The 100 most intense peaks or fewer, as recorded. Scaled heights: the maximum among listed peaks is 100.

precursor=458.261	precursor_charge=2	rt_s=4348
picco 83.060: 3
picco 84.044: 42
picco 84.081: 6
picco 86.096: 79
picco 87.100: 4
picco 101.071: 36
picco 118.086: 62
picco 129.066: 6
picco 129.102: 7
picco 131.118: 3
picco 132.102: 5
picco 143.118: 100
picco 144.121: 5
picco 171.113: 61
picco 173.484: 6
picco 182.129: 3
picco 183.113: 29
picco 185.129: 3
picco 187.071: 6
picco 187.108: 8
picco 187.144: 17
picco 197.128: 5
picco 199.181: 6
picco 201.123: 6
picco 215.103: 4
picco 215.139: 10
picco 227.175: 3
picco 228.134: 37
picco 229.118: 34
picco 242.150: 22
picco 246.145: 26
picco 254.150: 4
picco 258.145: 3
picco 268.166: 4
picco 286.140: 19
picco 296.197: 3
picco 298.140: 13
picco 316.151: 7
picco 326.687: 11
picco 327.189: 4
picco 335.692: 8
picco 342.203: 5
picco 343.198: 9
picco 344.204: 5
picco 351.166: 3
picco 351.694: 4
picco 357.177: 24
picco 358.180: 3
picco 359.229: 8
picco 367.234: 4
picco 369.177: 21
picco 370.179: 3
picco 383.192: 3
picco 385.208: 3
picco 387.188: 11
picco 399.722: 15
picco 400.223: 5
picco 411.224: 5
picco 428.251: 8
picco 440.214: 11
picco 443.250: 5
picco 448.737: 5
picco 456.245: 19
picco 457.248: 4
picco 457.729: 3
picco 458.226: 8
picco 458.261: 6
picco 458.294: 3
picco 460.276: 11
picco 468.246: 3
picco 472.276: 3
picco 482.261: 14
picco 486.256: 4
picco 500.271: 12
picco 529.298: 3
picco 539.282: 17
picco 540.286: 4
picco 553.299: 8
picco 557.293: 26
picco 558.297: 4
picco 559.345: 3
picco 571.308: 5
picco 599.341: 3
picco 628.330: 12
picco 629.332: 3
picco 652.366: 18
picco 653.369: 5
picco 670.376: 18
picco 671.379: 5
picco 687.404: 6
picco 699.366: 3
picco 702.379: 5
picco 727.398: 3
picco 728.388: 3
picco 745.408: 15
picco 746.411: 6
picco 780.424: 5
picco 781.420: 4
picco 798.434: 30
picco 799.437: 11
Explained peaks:
ion	m/z
a2	143.118
L/I immonium	86.096
y1	118.086
b2	171.113
Q-NH3 immonium	84.044
y2-H2O	228.134
Q immonium	101.071
y2-NH3	229.118
b8	798.434
internal VT-H2O	183.113
b6	557.293
y2	246.145
b4	357.177
b3	242.150
b5	456.245
internal VAD	286.140
b7	670.376
b7-H2O	652.366
internal TL-CO	187.144
b6-H2O	539.282
y7	745.408
internal DVT-H2O	298.140
internal ADVT	387.188
b8 isotope	799.437
y4	460.276
internal TL	215.139
internal TLQ	343.198
y3	359.229
a5	428.251
internal DV-CO	187.108
internal DVT	316.151
internal AD	187.071
internal VT	201.123
y7 isotope	746.411
precursor^2+	458.261
a2 isotope	144.121
b7-H2O isotope	653.369
y4-NH3	443.250
internal TL-H2O	197.128
b8-H2O	780.424
y3-NH3	342.203
b7 isotope	671.379
internal TLQ isotope	344.204
b6 isotope	558.297
internal DV	215.103
b8-H2O isotope	781.420
b5 isotope	457.248
L/I immonium isotope	87.100
b6-H2O isotope	540.286
y7-H2O	727.398
internal VADV	385.208
y7-NH3	728.388
a6	529.298
b4 isotope	358.180
y5	559.345
Putative peptide: AVADVTLQV
Match confidence: 0.99
Runners-up: none
Modifications: none; Elemental formula: C40H70N10O14; Intensity explained: 78%; Backbone bonds with an ion: 7 of 8; Source protein: Intermembrane lipid transfer protein VPS13C (VPS13C, Q709C8); Residues: 2318-2326

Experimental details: The sample originates from Homo sapiens. The sample: run type: fraction series; strain: SK-N-MC expressing HLA-A*02:01; material: cells; health: Ewing sarcoma; treatment: interferon gamma; dose: 100 IU/mL; time: 24 h; extract: HLA class I peptides (bb7.2 immunoprecipitation); fraction: 10. The peptides were not produced by a protease digestion step. Which instrument and fragmentation? Orbitrap Fusion and HCD.